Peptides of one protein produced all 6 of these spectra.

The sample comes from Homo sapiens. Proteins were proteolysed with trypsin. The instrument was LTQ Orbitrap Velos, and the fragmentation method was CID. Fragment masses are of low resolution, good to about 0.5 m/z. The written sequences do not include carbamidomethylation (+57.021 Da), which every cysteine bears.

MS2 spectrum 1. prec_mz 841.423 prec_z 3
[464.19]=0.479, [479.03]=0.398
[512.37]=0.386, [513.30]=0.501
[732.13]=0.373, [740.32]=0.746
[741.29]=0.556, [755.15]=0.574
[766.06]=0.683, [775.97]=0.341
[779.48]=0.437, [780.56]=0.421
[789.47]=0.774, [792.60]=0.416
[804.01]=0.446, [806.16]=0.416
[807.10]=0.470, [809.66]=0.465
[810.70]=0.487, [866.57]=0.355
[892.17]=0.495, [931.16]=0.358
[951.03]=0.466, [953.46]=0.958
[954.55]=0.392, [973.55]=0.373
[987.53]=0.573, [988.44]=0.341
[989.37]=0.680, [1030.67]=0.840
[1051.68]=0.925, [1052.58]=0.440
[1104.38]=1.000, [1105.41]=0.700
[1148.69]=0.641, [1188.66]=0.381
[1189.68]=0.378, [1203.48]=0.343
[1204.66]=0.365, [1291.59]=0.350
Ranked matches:
  ILGHKLEYNYNSHNVYIMADK (99%)
Peak assignments:
464.19  y4+
740.32  y6+ +YI
953.46  y8+ +NV
1291.59  y11+ +NSH
866.57  y14++ +YNY
931.16  y15++ +E
987.53  y16++ +L
1051.68  y17++ +K
1148.69  y19++ +GH
804.01  y20+++ +L
892.17  b15++
973.55  b16++ +Y
1188.66  b20++

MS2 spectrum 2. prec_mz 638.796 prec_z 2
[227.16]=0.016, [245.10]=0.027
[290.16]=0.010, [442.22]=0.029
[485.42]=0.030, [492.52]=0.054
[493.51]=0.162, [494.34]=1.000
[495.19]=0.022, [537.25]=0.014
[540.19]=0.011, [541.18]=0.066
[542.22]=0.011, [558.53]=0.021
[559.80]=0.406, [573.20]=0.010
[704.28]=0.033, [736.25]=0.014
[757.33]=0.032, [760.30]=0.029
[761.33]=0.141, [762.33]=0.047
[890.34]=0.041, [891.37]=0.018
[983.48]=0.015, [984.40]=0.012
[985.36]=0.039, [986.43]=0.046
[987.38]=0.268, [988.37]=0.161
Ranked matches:
  SAMPEGYVQER(+10) (99%)
Peak assignments:
442.22  y3+ +QER(+10)
541.18  y4+ +V
704.28  y5+ +Y
761.33  y6+ +G
890.34  y7+ +E
987.38  y8+ +P
494.34  y8++
559.80  y9++ +M
573.20  b6+
736.25  b7+ +Y
542.22  y4+ isotope
762.33  y6+ isotope
891.37  y7+ isotope
988.37  y8+ isotope

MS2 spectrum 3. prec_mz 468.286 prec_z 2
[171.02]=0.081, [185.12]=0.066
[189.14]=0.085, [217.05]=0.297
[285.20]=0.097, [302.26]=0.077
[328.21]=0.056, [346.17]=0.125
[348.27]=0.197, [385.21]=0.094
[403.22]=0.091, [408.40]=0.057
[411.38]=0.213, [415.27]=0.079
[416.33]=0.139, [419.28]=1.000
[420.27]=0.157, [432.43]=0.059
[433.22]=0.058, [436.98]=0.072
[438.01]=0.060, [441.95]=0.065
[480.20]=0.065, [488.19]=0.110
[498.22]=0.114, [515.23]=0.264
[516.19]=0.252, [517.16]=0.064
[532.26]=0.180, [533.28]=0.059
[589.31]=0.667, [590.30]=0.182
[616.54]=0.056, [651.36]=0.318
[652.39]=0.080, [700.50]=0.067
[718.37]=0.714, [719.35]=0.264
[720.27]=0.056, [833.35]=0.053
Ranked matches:
  NGIK(+8)VNFK(+8) (99%)
Peak assignments:
302.26  y2+ +FK(+8)
416.33  y3+ +N
515.23  y4+ +V
651.36  y5+ +K(+8)
411.38  y7++ +GI
285.20  b3+ +NGI
498.22  y4-NH3+
403.22  b4-H2O+
616.54  b6-H2O+
652.39  y5+ isotope

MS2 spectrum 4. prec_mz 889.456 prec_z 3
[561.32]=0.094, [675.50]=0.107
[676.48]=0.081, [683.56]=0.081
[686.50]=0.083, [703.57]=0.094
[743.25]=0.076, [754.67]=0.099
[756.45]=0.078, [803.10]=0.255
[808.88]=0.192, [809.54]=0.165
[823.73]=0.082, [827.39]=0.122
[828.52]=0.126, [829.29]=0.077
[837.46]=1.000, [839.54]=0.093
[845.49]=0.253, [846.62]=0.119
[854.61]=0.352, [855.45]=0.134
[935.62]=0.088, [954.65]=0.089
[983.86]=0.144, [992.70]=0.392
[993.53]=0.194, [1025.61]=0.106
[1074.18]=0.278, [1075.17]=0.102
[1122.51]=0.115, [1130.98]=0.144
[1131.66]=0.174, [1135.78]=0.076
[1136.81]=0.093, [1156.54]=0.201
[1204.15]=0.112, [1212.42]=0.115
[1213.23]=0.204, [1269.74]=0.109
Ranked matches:
  LEYNYNSHNVYIMADK(+8)QK(+8)NGIK(+8) (99%)
Peak assignments:
703.57  y6+
839.54  y7+ +K(+8)
954.65  y8+ +D
1025.61  y9+ +A
1156.54  y10+ +M
1269.74  y11+ +I
823.73  y14++ +NVY
935.62  y16++ +SH
992.70  y17++ +N
1074.18  y18++ +Y
1130.98  y19++ +N
754.67  y19+++
808.88  y20+++ +Y
686.50  y6-NH3+

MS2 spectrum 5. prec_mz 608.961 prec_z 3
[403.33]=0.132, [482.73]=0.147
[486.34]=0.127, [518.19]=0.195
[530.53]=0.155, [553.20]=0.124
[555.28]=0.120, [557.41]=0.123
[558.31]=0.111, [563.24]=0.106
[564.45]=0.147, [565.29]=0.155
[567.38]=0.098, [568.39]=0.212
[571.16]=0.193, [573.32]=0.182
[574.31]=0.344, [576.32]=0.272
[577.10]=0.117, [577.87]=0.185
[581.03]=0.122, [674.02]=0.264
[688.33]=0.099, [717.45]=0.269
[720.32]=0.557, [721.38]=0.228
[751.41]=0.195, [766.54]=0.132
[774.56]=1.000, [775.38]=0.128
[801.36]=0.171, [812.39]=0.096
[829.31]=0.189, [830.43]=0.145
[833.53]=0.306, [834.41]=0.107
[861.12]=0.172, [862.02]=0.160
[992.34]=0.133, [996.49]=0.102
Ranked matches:
  NYNSHNVYIMADKQK (99%)
Peak assignments:
403.33  y3+ +KQK
518.19  y4+ +D
720.32  y6+ +MA
833.53  y7+ +I
996.49  y8+ +Y
674.02  y11++ +HNV
717.45  y12++ +S
774.56  y13++ +N
829.31  b7+
992.34  b8+ +Y
553.20  b9++ +I
721.38  y6+ isotope
834.41  y7+ isotope

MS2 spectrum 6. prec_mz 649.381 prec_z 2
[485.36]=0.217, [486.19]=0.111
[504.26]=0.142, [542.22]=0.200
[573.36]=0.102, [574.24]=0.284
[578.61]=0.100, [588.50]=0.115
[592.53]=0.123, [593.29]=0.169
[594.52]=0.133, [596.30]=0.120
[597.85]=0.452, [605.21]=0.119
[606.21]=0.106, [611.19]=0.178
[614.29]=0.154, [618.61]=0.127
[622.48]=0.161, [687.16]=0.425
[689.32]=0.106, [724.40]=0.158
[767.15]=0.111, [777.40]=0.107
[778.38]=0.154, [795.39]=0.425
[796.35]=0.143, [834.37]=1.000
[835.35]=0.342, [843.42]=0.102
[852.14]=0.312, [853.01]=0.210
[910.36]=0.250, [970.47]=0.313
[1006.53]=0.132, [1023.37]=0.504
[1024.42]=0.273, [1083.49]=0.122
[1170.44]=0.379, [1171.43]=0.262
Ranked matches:
  LTLK(+8)FICTTGK(+8) (99%)
Peak assignments:
574.24  y5+
687.16  y6+ +I
834.37  y7+ +F
970.47  y8+ +K(+8)
1083.49  y9+ +L
542.22  y9++
611.19  b5+
724.40  b6+ +I
593.29  b5-H2O+
835.35  y7+ isotope

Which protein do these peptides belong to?
Green fluorescent protein (GFP, P42212, Aequorea victoria).

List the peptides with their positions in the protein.
LTLKFICTTGK (42-52), SAMPEGYVQER (86-96), ILGHKLEYNYNSHNVYIMADK (136-156), LEYNYNSHNVYIMADKQKNGIK (141-162), NYNSHNVYIMADKQK (144-158), NGIKVNFK (159-166).

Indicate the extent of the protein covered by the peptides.
The peptides cover 53 of the 238 residues, i.e. 22%.